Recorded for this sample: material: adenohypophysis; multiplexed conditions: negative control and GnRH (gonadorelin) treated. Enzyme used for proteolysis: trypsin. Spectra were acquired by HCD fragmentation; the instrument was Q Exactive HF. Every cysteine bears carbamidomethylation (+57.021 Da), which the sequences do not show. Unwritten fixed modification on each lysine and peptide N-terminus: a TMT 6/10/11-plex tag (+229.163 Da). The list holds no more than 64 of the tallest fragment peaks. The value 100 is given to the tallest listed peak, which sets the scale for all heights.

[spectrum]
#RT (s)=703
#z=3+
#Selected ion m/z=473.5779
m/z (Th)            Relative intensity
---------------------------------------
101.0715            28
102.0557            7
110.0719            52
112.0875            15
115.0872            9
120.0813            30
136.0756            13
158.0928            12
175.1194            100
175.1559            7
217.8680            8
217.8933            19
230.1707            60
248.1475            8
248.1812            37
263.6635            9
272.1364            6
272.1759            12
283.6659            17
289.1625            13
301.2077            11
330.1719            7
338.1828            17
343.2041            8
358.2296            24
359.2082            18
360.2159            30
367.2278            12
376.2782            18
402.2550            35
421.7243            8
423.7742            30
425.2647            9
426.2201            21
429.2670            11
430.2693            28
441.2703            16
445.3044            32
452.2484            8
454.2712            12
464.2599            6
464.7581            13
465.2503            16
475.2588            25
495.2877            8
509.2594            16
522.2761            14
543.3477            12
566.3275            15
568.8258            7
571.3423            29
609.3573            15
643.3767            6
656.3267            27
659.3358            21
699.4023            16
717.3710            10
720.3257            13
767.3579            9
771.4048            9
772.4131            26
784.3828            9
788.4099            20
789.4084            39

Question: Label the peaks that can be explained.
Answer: 175.1194 = y1, 289.1625 = y2, 426.2201 = y3, 720.3257 = y5, 358.2296 = b1, 571.3423 = b3, 699.4023 = b4, 158.0928 = y1-NH3, 272.1364 = y2-NH3, 509.2594 = y4-CH4SO, 656.3267 = y5-CH4SO, 784.3828 = y6-CH4SO, 543.3477 = a3, 452.2484 = parent-CH4SO 3+, 101.0715 = immonium Q, 110.0719 = immonium H, 112.0875 = immonium R-NH3, 120.0813 = immonium F, 230.1707 = intact tag

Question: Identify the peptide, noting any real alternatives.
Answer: QNVQFM(+15.99)HNR
Estimated confidence: high
Also possible: -

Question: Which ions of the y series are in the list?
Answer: y1, y2, y3 and y5.

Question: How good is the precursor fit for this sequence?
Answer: Calculation gives m/z 473.5769, hence an error of +2.2 ppm.